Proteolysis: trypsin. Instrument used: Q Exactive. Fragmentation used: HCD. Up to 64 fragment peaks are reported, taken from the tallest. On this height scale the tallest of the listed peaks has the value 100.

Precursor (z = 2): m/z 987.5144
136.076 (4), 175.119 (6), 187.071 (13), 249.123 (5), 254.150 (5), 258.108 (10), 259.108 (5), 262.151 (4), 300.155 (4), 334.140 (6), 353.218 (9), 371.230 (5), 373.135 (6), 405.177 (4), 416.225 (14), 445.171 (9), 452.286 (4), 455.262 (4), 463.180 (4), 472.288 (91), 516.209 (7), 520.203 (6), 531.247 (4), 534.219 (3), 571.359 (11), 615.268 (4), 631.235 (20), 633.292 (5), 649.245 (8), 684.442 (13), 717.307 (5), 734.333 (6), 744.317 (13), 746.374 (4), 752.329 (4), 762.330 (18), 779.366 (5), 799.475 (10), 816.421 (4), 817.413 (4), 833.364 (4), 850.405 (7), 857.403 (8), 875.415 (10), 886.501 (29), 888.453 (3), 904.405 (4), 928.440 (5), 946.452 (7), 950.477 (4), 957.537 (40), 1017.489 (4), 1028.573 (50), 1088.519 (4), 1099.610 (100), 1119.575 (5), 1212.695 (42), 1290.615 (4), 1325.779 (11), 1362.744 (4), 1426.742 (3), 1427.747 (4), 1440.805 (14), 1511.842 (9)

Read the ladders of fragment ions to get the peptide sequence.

Since the precursor at m/z 987.5144 has charge 2+, its neutral mass is 1973.014 Da.

The y series goes from the C-terminus, and its starting value is water plus a proton (19.018):
y1 175.119: +156.101 = R
y2 262.151: +87.032 = S
y4 472.288: +210.137 = a gap that fits L/I + P (order open)
y5 571.359: +99.071 = V
y7 799.475: +228.116 = a gap that fits D + L/I, or E + V (order open)
y8 886.501: +87.026 = S
y9 957.537: +71.036 = A
y10 1028.573: +71.036 = A
y11 1099.610: +71.037 = A
y12 1212.695: +113.085 = L/I
y13 1325.779: +113.084 = L/I
y14 1440.805: +115.026 = D
y15 1511.842: +71.037 = A
Gap between the last y ion and the whole peptide (MH+): 462.18 = unidentified residues

The b series goes from the N-terminus, and its starting value is a proton (1.007):
b(n) 334.140: +333.133 = a gap that fits F + W, or M(+15.99) + W (order open)
b(n) 463.180: +129.040 = E
b(n) 534.219: +71.039 = A
b(n) 649.245: +115.026 = D
b(n) 762.330: +113.085 = L/I
b(n) 875.415: +113.085 = L/I
b(n) 946.452: +71.037 = A
b(n) 1017.489: +71.037 = A
b(n) 1088.519: +71.030 = A

So far the sequence reads <333.133>EADLLAAAS<228.116>V<210.137>SR, with masses in place of the unread parts. Read L as L or I.

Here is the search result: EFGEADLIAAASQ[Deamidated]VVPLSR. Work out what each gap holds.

333.133: EFG, 333.132 by calculation
228.116: Q[Deamidated]V, 228.111 by calculation
210.137: PL, 210.137 by calculation
The peptide's calculated mass is 1973.011 Da.

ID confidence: 0.95
Annotated peaks:
175.119: y1
187.071: int. GE
249.123: a2
258.108: int. GEA
259.108: b2-H2O
262.151: y2
300.155: int. ADL
334.140: b3
373.135: int. GEAD
405.177: int. FGEA
445.171: b4-H2O
455.262: y4-NH3
463.180: b4
472.288: y4
516.209: b5-H2O
534.219: b5
571.359: y5
631.235: b6-H2O
649.245: b6
734.333: a7
744.317: b7-H2O
762.330: b7
799.475: y7
857.403: b8-H2O
875.415: b8
886.501: y8
928.440: b9-H2O
946.452: b9
957.537: y9
1017.489: b10
1028.573: y10
1088.519: b11
1099.610: y11
1212.695: y12
1325.779: y13
1440.805: y14
1511.842: y15